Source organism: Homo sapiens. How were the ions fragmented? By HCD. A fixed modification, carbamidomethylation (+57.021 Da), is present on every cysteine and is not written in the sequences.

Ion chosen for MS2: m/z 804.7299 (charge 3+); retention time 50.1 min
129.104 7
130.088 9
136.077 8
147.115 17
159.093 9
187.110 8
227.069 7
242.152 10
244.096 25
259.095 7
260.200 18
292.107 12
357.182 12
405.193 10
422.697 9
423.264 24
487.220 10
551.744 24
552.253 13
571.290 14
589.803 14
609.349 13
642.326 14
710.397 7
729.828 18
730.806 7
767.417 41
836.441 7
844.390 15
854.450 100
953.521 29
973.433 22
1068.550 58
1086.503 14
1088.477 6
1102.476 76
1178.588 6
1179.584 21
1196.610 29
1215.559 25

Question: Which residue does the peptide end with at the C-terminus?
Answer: That is lysine (K).

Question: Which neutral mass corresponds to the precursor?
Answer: That works out to 2411.168 Da: (m/z − 1.00728) × 3.

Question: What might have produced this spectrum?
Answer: AHHLLASDEEIQDVSGTWYLK
Assignment confidence: very strong, 99%

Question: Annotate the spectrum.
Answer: 129.104 is y1-H2O, 130.088 is y1-NH3, 136.077 is imm(Y), 147.115 is y1, 159.093 is imm(W), 187.110 is int(VS), 242.152 is int(IQ), 244.096 is int(QD), 259.095 is int(EE), 260.200 is y2, 357.182 is int(IQD), 423.264 is y3, 589.803 is y10-H2O²⁺, 609.349 is y4, 710.397 is y5, 767.417 is y6, 836.441 is y7-H2O, 854.450 is y7, 953.521 is y8, 1068.550 is y9, 1178.588 is y10-H2O, 1179.584 is y10-NH3, 1196.610 is y10

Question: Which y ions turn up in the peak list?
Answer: y1, y2, y3, y4, y5, y6, y7, y8, y9 and y10.